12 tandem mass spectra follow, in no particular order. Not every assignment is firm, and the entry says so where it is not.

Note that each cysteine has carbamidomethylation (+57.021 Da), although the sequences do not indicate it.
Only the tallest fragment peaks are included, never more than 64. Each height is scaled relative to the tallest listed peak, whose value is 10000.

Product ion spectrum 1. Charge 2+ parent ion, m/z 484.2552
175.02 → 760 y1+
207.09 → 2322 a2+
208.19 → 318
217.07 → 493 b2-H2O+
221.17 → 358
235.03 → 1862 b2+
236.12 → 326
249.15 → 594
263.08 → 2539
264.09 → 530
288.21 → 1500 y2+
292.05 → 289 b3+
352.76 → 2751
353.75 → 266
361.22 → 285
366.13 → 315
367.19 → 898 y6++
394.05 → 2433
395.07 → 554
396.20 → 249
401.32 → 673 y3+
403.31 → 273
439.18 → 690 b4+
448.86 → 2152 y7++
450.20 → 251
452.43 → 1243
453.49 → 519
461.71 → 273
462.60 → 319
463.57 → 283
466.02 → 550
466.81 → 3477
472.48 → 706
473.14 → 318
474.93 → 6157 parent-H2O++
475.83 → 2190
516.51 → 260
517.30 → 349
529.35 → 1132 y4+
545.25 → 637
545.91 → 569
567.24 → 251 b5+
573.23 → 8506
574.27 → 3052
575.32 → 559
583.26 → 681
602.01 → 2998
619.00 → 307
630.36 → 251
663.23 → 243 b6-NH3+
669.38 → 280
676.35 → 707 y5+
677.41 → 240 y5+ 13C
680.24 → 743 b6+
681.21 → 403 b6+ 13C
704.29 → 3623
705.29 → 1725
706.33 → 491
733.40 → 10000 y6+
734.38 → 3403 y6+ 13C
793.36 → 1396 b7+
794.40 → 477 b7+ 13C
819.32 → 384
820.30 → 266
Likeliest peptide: AYGM(+15.99)QLLR
P(correct): 99%

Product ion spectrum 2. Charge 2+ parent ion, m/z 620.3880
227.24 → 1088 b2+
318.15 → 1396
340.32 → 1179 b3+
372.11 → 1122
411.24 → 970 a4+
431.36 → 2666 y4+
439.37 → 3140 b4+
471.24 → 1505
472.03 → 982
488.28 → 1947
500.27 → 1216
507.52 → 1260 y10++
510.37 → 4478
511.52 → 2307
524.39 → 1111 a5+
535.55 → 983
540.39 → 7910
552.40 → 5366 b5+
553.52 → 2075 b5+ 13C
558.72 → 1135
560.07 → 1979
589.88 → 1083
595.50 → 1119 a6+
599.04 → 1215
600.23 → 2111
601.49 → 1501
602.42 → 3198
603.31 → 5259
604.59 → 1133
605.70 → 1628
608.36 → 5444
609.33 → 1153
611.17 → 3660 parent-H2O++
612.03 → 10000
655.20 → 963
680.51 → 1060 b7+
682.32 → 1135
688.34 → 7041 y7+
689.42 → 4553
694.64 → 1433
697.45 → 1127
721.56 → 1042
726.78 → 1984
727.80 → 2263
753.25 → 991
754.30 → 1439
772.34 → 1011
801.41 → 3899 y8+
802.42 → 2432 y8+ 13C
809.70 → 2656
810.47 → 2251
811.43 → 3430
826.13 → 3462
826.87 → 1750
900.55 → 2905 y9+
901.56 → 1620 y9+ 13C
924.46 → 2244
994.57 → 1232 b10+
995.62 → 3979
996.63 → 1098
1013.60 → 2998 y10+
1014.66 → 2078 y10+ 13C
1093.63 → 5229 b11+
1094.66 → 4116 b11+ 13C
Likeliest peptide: LIIVLAGENAVK
P(correct): 99%

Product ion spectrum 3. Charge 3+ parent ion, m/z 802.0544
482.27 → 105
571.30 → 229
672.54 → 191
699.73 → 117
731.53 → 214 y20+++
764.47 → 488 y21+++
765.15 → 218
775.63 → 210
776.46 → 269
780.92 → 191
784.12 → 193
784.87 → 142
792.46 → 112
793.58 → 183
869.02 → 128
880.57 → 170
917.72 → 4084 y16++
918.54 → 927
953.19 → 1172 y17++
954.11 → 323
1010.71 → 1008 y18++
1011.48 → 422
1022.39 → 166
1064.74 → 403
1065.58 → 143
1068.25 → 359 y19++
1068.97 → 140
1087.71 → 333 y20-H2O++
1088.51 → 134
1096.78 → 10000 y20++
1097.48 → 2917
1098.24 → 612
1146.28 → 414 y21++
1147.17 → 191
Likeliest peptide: IVGDDAPGETWHM(+15.99)VFSTEGLVK
P(correct): 90%

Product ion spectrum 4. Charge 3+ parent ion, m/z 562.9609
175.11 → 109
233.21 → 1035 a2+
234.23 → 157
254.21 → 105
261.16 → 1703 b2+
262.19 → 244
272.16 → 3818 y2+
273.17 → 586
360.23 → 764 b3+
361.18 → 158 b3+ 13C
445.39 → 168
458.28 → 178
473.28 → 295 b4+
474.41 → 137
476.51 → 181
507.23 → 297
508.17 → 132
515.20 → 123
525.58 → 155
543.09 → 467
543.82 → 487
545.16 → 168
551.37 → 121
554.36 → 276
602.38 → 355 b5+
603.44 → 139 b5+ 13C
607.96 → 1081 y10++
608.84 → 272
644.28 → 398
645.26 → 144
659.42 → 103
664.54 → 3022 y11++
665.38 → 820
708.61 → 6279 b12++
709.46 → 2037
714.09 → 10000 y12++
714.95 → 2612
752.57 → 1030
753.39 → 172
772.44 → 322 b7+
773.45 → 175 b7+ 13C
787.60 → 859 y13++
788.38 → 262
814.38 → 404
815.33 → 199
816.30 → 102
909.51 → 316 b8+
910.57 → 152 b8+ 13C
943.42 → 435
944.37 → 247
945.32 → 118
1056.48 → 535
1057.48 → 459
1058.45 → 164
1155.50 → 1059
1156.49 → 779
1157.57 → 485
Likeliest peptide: IFVIEGLHPMYDPR
P(correct): 99%

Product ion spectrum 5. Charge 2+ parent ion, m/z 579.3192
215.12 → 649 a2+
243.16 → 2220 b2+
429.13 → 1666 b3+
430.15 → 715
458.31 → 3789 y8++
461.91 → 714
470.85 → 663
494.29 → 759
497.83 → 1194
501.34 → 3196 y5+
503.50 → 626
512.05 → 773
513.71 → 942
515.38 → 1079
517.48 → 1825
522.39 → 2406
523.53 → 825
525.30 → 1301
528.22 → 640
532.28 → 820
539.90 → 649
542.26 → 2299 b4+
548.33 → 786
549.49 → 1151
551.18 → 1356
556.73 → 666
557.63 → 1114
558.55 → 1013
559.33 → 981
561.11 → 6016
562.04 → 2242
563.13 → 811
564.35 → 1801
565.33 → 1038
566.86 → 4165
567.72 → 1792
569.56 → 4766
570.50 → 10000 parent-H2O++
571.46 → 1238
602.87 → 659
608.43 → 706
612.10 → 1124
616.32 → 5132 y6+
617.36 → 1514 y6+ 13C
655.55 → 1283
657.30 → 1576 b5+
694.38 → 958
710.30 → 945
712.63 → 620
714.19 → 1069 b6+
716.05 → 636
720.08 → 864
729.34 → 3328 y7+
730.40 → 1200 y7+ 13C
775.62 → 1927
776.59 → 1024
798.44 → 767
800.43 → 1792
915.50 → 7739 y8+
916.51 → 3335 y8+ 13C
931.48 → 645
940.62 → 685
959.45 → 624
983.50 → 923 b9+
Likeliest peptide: LEWLDGGLVR
P(correct): 99%

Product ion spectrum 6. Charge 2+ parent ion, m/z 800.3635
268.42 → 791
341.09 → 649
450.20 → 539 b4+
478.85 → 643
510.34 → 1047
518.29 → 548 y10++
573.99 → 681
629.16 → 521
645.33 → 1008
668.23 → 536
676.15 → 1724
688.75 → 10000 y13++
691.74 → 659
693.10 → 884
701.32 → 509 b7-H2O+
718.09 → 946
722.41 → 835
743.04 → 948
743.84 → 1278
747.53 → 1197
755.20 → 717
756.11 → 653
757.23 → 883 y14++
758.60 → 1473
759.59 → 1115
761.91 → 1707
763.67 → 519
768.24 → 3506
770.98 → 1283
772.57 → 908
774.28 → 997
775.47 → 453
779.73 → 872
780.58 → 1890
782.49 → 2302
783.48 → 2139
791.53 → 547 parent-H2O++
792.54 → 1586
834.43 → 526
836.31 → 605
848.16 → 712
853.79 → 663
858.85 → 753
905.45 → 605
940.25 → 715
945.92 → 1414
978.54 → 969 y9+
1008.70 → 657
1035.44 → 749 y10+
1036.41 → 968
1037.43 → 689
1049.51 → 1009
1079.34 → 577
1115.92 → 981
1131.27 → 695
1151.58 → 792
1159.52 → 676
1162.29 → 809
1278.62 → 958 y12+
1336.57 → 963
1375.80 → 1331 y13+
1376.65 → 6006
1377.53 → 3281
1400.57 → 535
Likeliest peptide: SHPQDGPQFMAADAK
P(correct): 95%

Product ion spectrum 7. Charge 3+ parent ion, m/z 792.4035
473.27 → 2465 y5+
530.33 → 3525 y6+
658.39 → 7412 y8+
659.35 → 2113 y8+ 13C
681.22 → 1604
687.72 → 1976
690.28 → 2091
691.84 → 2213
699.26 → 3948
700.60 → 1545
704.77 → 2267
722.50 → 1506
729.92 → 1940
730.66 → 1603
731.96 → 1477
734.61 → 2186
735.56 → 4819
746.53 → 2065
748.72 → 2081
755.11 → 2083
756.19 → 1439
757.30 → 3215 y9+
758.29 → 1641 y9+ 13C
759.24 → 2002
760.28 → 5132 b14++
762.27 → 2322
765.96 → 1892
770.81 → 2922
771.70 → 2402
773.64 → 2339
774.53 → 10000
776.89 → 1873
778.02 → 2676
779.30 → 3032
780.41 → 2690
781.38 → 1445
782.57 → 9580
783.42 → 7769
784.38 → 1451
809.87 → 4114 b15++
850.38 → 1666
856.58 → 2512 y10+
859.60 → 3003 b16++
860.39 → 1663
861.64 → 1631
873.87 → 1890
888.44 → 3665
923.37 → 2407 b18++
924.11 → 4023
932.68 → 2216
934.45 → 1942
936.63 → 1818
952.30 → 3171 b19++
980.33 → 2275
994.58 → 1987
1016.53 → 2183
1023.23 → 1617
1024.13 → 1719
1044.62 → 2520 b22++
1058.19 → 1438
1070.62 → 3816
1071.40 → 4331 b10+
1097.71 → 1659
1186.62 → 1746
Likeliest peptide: STAYPVVDHTYDAVVVGAGGAGLR
P(correct): 90%

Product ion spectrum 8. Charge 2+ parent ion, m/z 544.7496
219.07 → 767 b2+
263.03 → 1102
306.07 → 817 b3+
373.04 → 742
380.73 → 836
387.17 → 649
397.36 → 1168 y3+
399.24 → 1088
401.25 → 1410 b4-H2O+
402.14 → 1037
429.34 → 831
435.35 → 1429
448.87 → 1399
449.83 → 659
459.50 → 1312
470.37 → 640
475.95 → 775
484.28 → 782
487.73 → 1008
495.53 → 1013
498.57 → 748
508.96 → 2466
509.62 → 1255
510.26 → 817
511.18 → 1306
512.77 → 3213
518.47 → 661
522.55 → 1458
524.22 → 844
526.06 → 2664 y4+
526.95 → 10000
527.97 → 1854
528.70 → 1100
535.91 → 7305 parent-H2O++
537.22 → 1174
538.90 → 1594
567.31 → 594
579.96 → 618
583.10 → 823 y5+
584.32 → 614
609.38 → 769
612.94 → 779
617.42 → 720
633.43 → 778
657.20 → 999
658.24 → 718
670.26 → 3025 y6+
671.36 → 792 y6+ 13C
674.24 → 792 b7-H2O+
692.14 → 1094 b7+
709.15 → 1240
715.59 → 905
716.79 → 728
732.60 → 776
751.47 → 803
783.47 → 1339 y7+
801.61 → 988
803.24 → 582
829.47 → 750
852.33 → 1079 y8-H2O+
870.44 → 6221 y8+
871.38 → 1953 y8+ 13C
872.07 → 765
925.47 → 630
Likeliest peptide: AM(+15.99)SLSGESYK
P(correct): 99%

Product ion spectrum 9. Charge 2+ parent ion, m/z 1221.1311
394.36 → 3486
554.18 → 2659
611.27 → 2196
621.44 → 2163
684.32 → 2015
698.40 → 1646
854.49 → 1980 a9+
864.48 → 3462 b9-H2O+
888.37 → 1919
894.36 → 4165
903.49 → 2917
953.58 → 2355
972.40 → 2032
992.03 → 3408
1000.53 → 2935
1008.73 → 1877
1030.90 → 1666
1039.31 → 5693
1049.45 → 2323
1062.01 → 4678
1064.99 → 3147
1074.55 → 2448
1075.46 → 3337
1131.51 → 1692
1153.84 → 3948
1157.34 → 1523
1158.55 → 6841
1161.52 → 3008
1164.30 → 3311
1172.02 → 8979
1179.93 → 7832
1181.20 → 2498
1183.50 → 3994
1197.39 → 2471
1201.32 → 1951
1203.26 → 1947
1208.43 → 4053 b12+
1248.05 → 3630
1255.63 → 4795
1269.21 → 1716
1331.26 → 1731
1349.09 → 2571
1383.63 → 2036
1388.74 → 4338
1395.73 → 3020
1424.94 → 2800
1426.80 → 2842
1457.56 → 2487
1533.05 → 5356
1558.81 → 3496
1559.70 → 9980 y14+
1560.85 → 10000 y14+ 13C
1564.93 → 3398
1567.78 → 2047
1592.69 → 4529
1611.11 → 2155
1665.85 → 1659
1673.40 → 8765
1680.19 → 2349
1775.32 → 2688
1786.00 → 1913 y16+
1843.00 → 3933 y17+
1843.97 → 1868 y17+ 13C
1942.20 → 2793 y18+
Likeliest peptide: SGLLEVGILPDNGETYDHIIGTK
P(correct): 60%

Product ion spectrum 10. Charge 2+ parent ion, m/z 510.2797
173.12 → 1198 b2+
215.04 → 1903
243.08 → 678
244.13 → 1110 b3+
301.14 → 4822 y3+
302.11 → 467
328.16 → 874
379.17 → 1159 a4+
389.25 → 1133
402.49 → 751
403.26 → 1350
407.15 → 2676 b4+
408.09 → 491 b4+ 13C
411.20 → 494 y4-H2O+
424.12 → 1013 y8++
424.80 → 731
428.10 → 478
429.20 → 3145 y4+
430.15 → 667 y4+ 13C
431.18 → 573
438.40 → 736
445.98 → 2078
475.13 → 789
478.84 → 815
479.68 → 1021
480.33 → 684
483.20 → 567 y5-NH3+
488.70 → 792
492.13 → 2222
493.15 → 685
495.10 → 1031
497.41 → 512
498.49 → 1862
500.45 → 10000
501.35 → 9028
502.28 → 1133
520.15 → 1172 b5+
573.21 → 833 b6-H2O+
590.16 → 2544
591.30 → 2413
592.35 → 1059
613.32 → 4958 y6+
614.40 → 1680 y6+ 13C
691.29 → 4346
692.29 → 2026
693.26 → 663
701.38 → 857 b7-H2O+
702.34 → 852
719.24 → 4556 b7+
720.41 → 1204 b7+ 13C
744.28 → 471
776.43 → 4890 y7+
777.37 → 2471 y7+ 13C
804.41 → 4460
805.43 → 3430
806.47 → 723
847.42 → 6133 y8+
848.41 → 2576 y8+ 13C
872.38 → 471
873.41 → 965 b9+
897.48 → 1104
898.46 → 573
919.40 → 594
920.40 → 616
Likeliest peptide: TAAYIAQPGK
P(correct): 99%

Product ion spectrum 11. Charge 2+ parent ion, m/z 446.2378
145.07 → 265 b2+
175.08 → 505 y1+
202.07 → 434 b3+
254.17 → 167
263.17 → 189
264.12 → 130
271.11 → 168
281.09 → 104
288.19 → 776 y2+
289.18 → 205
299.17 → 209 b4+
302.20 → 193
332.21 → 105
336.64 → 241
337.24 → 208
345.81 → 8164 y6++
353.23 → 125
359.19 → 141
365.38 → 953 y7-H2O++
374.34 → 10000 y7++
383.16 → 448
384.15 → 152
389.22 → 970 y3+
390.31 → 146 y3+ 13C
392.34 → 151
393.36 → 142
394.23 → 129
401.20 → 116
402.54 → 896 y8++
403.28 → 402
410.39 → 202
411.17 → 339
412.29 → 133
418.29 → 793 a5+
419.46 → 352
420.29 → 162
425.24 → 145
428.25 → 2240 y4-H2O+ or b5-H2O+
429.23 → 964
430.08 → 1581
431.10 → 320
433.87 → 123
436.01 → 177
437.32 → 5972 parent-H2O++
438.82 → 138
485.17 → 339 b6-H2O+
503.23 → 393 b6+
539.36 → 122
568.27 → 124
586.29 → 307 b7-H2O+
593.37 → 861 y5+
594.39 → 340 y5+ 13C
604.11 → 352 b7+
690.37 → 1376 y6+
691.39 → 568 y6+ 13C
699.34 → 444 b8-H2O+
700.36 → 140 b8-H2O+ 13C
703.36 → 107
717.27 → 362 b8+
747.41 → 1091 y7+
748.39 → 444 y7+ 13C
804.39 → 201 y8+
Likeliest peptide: SGGPFGTIR
P(correct): 99%

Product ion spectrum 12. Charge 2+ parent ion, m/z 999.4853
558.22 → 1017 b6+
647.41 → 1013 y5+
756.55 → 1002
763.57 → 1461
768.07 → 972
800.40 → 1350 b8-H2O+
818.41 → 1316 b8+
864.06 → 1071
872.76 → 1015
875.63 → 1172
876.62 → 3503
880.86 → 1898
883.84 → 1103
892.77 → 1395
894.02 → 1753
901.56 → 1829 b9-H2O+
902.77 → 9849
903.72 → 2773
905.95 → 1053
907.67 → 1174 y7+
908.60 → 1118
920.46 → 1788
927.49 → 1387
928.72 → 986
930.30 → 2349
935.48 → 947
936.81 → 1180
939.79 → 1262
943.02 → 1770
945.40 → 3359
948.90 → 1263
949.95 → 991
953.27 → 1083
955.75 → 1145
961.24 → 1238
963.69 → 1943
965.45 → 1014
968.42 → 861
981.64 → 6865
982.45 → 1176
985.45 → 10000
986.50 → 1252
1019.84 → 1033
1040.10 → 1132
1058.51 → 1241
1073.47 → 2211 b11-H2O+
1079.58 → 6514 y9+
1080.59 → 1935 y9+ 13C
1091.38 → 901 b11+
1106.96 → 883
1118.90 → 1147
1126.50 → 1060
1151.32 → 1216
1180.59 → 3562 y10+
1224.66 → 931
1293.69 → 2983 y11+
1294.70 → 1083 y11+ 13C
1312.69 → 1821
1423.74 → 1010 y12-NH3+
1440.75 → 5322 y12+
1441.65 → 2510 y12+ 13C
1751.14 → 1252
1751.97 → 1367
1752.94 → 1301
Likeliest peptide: GEGSQVFLTGDFLNWEAK
P(correct): 90%

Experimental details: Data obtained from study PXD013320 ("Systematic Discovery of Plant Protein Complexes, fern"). Organism of origin: Ceratopteris richardii. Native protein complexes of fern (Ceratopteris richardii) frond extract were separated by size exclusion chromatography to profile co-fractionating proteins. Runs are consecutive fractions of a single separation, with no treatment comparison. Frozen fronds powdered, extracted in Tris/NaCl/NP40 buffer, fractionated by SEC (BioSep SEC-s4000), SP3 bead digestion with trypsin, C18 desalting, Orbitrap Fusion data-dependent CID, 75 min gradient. Proteolytic enzyme: trypsin. Data acquired on Orbitrap Fusion. The fragment scans are low resolution (about ±0.5 m/z).